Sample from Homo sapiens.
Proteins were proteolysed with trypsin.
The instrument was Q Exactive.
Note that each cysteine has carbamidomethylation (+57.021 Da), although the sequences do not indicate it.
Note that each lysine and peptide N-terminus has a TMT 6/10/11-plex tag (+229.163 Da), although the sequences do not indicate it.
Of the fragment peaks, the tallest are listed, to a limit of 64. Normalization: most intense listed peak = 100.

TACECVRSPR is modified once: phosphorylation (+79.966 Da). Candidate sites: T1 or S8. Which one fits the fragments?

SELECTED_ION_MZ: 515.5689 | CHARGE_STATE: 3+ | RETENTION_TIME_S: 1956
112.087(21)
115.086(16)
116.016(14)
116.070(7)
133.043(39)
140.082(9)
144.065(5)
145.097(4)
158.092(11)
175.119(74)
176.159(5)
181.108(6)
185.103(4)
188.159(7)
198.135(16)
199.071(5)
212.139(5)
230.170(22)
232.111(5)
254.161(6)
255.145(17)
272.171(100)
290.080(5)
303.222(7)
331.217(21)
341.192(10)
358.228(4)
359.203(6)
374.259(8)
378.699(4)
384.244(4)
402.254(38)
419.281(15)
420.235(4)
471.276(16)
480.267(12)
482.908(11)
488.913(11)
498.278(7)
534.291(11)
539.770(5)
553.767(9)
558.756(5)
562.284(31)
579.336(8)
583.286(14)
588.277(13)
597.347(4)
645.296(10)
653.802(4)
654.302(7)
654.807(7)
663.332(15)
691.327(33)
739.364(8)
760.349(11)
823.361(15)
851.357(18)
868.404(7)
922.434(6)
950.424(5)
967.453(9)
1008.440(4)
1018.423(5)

The modification is located at S8, i.e. TACECVRS[+79.9663]PR. Agreement with b2 at 402.254, b3 at 562.284 and b4 at 691.327 is found for S8 but not for T1.

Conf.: confident
Assigned peaks:
112.087 R-NH3 immonium
133.043 C(cam) immonium
158.092 y1-NH3
175.119 y1
230.170 cleaved tag
254.161 y2-H2O
255.145 y2-NH3
272.171 y2
290.080 CE internal
303.222 a1
331.217 b1
341.192 y3-H3PO4
374.259 a2
378.699 y6-H3PO4++
384.244 b2-H2O
402.254 b2
482.908 prec-H3PO4+++
534.291 a3
553.767 b7++
558.756 y9-H3PO4++
562.284 b3
588.277 b8-H3PO4++
663.332 a4
691.327 b4
823.361 a5
851.357 b5
922.434 a6
950.424 b6